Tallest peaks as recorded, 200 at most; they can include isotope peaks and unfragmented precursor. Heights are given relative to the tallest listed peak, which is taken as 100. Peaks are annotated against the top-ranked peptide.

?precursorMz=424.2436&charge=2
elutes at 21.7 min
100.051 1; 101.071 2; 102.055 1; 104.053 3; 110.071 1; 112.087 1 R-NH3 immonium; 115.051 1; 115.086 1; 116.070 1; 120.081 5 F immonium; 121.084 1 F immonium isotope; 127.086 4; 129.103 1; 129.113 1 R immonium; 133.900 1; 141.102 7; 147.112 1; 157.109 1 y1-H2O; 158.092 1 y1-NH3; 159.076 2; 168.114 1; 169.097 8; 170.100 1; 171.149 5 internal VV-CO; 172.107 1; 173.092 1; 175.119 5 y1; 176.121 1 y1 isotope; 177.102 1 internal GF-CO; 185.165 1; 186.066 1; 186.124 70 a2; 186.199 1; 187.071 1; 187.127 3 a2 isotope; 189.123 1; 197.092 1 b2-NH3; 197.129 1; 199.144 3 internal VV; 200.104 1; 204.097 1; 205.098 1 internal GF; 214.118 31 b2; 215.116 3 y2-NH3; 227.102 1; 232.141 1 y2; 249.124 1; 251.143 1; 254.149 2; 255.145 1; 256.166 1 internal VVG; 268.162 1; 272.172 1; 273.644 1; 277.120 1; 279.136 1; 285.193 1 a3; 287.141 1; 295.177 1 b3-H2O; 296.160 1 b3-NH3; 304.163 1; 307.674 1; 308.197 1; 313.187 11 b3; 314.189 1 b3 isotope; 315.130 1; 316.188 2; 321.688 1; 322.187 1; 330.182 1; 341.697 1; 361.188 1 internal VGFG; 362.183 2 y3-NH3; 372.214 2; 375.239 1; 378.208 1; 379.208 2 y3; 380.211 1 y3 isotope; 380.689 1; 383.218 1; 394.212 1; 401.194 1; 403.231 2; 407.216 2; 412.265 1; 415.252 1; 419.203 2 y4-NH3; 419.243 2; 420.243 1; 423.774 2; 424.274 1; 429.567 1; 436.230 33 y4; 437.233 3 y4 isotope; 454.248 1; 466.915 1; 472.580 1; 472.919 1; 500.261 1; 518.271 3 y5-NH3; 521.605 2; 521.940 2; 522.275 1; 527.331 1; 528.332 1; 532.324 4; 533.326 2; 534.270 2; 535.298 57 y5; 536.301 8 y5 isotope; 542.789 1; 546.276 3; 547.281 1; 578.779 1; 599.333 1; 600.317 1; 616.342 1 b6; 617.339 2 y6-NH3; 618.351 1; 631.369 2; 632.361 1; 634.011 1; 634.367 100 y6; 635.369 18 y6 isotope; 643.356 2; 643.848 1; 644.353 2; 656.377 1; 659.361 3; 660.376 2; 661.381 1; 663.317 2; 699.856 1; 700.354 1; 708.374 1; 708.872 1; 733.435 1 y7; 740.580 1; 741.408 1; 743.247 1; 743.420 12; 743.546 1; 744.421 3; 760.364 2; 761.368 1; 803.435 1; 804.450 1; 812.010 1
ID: NVVVGFGR (0.99)
Modifications: none | Formula: C38H62N12O10 | Calculated monoisotopic mass: 846.4712 Da | Bonds covered: 7 of 7 | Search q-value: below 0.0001 | Species: Akkermansia muciniphila
Probable co-eluting peptide: MFEIREKPEMVER, 4+, precursor 424.22. Ions: 304.163 is y2, 403.231 is y3, 534.270 is y4, 663.317 is y5, 760.364 is y6

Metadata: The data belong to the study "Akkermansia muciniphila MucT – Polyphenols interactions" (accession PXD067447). Taxonomy: Akkermansia muciniphila ATCC BAA-835. Experimental condition: strain: MucT (ATCC BAA-835); material: cells; medium: basal medium; treatment: vehicle control; time: 12 h. Digestion of the proteins employed trypsin. Acquired on Orbitrap Exploris 480 with HCD.